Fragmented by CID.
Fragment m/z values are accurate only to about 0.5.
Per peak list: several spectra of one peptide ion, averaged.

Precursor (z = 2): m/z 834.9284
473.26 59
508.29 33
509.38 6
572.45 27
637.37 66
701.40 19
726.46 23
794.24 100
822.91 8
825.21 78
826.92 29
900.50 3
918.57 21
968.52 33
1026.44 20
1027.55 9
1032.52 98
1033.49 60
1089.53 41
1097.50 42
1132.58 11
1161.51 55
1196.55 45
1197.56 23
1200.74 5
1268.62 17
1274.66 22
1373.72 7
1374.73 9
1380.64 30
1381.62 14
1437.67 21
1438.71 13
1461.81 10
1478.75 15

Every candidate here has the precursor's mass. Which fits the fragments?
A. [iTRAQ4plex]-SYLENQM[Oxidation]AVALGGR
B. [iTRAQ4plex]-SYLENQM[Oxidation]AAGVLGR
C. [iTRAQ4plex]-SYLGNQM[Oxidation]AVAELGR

A, [iTRAQ4plex]-SYLENQM[Oxidation]AVALGGR. The b and y ions that match come to 13 for A, 10 for B and 5 for C.

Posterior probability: 0.99
Fragment annotation: y5 473.26, b3 508.29, b3 iso1 509.38, y6 or y11-H2O²⁺ 572.45, b4 637.37, y9-H2O 900.50, y9 918.57, b7 1026.44, b7 iso1 1027.55, y10 1032.52, y10 iso1 1033.49, b8 1097.50, y11 1161.51, b9 1196.55, b9 iso1 1197.56, y12 1274.66, b11 1380.64, b11 iso1 1381.62, y13 or b12 1437.67